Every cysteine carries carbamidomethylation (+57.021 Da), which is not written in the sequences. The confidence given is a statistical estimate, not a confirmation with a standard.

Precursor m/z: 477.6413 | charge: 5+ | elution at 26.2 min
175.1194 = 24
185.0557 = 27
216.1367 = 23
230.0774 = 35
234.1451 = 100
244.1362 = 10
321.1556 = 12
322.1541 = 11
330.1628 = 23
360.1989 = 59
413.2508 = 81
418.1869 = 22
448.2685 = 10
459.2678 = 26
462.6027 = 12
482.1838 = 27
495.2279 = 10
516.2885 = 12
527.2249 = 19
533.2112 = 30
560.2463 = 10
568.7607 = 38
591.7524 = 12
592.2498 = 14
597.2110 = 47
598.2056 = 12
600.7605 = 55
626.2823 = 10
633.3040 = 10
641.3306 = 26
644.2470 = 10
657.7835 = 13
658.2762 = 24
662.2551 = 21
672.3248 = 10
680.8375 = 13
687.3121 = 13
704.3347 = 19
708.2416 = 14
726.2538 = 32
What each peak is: 175.1194 (y1) | 360.1989 (y3) | 459.2678 (y4) | 516.2885 (y5) | 672.3248 (b12++) | 687.3121 (y12-NH3++)
Match: RLTGKHETASM[+15.9949]DKFSYGVANR
Estimated confidence: 0.90
Modifications: oxidation on M11
Formula: C101H162N32O33S
Calculated monoisotopic mass: 2383.1703 Da
Precursor neutral mass: 2383.170 Da

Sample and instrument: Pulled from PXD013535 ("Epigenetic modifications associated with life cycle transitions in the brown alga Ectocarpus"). Sample source (organism): Ectocarpus siliculosus. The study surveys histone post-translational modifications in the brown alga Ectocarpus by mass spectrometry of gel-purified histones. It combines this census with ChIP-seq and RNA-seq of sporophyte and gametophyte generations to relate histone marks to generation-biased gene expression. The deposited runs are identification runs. The sample: strain: Ec32; material: histones from isolated nuclei; extract: acid-extracted histones, SDS-PAGE gel band, protease digest. The protein sample was treated with trypsin for digestion. Fragmentation: HCD; instrument: Q Exactive HF-X.